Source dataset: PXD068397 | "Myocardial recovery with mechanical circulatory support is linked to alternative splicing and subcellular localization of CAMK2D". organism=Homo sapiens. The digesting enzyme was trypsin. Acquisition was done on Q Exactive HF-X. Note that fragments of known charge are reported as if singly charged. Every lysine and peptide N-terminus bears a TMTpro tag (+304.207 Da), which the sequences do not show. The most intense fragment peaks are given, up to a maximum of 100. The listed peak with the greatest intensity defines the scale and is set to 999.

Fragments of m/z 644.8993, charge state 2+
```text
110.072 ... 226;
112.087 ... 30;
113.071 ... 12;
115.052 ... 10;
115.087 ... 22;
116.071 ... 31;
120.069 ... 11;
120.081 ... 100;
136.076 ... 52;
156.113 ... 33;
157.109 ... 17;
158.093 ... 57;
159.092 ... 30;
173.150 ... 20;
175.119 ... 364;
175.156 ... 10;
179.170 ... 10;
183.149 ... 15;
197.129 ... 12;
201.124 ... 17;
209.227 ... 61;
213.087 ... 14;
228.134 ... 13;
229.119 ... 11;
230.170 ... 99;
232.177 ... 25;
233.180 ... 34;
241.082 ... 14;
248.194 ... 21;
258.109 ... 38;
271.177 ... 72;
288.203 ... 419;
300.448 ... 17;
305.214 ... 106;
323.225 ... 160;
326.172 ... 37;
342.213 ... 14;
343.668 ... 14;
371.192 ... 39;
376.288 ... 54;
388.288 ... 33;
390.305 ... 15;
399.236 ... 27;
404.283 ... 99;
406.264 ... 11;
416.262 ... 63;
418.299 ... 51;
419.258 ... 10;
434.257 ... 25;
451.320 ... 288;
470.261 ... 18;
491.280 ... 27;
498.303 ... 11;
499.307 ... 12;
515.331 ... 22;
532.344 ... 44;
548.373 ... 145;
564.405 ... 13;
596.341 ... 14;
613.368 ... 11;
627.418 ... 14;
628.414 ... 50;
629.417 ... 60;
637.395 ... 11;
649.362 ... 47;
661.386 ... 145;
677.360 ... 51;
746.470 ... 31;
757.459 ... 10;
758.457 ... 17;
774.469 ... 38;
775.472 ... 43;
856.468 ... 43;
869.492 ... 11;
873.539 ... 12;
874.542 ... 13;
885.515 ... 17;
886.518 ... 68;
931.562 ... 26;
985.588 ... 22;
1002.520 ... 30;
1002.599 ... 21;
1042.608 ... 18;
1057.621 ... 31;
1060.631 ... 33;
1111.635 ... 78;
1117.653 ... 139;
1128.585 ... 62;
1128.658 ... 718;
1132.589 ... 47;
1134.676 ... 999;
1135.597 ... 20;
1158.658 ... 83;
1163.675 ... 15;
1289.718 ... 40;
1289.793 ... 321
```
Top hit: VQEIVGALR (99%)
Mods: only the fixed ones | Theoretical neutral mass: 1287.7835 Da | Mass error: +0.4 ppm | Source protein: 7-methylguanosine phosphate-specific 5'-nucleotidase (NT5C3B, Q969T7) | Residues: 21-29
Fragment assignments:
imm R-NH3: 112.087
y1-H2O: 157.109
y1-NH3: 158.093
y1: 175.119
int VGA: 228.134
y2-NH3: 271.177
y2: 288.203
whole tag: 305.214
y3-NH3: 342.213
int QEI: 371.192
a1: 376.288
y4-NH3: 399.236
b1: 404.283
y4: 416.262
y8-H2O 2+: 434.257
int QEIV: 470.261
y5-NH3: 498.303
y5: 515.331
b2: 532.344
y6: 628.414
b3: 661.386
a4: 746.470
y7: 757.459
b4: 774.469
b5: 873.539
b5 isotope: 874.542
y8: 885.515